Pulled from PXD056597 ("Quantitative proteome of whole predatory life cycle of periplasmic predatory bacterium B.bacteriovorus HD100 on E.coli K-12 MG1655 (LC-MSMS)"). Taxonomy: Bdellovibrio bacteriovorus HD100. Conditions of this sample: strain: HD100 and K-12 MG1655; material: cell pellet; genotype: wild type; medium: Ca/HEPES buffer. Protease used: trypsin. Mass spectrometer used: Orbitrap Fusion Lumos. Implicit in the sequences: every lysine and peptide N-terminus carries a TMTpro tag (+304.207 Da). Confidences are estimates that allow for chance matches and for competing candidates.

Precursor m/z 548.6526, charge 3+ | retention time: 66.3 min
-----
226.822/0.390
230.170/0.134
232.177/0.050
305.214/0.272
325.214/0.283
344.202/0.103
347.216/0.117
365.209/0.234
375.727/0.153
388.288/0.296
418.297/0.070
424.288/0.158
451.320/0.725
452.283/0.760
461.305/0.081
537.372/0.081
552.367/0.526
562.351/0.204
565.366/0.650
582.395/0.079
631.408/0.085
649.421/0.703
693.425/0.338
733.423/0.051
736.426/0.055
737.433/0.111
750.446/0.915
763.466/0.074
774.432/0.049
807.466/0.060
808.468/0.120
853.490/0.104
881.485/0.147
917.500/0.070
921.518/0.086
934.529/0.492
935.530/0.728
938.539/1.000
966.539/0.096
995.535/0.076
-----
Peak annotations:
ion	m/z
tag ion	305.214
y3 2+	325.214
a1	424.288
y1	451.320
b1	452.283
a2	537.372
y2	552.367
b2	565.366
y3-H2O	631.408
y3	649.421
b3	693.425
b4-NH3	733.423
b4	750.446
y4	763.466
a5	853.490
b5	881.485
b6	995.535
Possible sequences: {"FIQGMNPTK": 0.99}
Mods: only the fixed ones
Explained intensity: 55%
Protein match: Prolyl oligopeptidase family protein (Bd3466, Q6MHS4)
Protein positions: 343-351
Species: Bdellovibrio bacteriovorus
Neutral mass: 1642.936 Da